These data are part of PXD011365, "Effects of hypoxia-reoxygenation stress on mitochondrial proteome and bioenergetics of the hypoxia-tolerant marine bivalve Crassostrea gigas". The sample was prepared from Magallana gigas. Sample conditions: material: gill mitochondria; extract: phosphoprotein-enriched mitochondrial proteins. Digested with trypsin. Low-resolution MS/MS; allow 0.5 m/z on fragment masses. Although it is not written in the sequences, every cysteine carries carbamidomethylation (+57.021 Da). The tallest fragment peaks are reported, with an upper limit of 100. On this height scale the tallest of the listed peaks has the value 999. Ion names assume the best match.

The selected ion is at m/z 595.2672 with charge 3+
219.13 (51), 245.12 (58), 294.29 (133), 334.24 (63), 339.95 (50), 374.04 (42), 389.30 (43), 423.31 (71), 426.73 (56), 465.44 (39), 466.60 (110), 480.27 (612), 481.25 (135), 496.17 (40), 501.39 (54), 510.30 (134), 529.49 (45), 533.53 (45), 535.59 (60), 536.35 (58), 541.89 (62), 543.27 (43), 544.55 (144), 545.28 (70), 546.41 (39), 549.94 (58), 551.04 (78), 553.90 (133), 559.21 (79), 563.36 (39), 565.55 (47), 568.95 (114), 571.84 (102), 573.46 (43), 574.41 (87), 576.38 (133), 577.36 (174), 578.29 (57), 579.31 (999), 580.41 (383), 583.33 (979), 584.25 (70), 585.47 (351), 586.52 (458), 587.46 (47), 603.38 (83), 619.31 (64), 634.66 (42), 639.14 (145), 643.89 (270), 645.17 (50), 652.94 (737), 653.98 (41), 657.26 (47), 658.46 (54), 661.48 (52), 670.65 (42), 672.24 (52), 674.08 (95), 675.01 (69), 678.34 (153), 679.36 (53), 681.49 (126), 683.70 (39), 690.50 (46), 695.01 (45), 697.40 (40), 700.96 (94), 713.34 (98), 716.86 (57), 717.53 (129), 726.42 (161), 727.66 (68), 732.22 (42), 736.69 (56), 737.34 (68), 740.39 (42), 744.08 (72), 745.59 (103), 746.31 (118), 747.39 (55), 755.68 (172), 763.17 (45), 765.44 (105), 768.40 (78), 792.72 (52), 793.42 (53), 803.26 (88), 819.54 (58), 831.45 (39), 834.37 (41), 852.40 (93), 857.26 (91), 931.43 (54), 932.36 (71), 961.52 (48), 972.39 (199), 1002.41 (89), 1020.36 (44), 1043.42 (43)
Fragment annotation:
y(2) +FK: 294.29
y(3) +E: 423.31
y(4) +G: 480.27
y(5) +V: 579.31
y(6) +V: 678.34
y(7) +S: 765.44
y(8) +S: 852.40
y(15) 3+: 576.38
b(5): 559.21
b(6) +D: 674.08
b(7) +E: 803.26
b(8) +E: 932.36
b(8) 2+: 466.60
b(9) 2+ +S: 510.30
b(10) 2+ +S: 553.90
b(11) 2+ +V: 603.38
b(12) 2+ +V: 652.94
b(13) 2+ +G: 681.49
b(14) 2+ +E: 746.31
b(12)-H2O 2+: 643.89
y(4) 13C: 481.25
y(5) 13C: 580.41
y(6) 13C: 679.36
Shortlist:
1. GKDEEDEESSVVGEFK (0.99)
Mods: none
Molecular formula: C74H114N18O33
Mass error: +0.1 ppm
Share of listed intensity explained: 42%
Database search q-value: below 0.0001